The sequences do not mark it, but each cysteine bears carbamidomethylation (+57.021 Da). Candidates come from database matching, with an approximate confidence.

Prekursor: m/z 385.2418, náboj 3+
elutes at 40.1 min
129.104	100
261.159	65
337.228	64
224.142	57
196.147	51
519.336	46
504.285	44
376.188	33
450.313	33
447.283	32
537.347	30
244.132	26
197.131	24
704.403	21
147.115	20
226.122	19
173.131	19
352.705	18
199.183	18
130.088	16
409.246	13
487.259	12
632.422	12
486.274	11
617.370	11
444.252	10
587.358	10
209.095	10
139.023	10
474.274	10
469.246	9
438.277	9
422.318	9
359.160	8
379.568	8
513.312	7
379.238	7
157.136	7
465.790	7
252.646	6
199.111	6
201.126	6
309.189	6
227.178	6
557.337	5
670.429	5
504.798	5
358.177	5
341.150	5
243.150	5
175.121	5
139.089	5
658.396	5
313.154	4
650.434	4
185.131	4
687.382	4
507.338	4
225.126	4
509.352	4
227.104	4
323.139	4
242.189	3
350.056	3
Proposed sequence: unknown

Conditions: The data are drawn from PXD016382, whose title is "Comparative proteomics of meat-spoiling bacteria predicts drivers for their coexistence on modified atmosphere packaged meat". Experimental condition: material: bacterial cells; medium: meat simulation medium; time: exponential growth phase. Digestion: trypsin. Instrument: Q Exactive HF-X, HCD.